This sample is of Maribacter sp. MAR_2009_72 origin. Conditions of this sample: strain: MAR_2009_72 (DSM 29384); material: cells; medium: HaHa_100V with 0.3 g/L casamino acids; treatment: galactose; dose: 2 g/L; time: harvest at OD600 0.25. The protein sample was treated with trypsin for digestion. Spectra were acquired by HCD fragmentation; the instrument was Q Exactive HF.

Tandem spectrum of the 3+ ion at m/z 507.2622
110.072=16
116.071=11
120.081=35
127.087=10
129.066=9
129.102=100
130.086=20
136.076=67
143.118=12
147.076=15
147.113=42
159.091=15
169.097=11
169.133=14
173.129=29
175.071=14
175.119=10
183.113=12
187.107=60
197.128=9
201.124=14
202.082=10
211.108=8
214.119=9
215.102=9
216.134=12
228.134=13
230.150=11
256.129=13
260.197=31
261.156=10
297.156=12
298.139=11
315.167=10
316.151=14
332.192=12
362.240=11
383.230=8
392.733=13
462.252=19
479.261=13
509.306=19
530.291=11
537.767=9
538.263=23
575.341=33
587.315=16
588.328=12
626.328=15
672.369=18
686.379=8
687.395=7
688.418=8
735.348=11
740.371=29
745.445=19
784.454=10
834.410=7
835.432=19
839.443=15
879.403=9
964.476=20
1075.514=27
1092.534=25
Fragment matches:
mz,ion
120.081,immonium F
129.102,y1-H2O
130.086,y1-NH3
136.076,immonium Y
147.113,y1
211.108,b2-NH3
228.134,b2
297.156,b3-H2O
298.139,b3-NH3
315.167,b3
362.240,y3
509.306,y4
537.767,y8-H2O++
538.263,y8-NH3++
672.369,y5
835.432,y6
964.476,y7
1075.514,y8-NH3
1092.534,y8
Best hit: LNSIQEYYFSKK 0.99
Modified residues: none; Monoisotopic mass: 1518.7718 Da; Error: -4.6 ppm; Explained intensity: 43%; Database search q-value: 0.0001; Observed mass: 1518.765 Da; Order not fixed by the main ion series: L1-N2, S10-K11
Apparently also in the isolation window: VDKNANMGLISDIK, 3+, precursor 506.61. Ions: b2 215.102, y2 260.197, y4 462.252, y5 575.341, y6 688.418, y7 745.445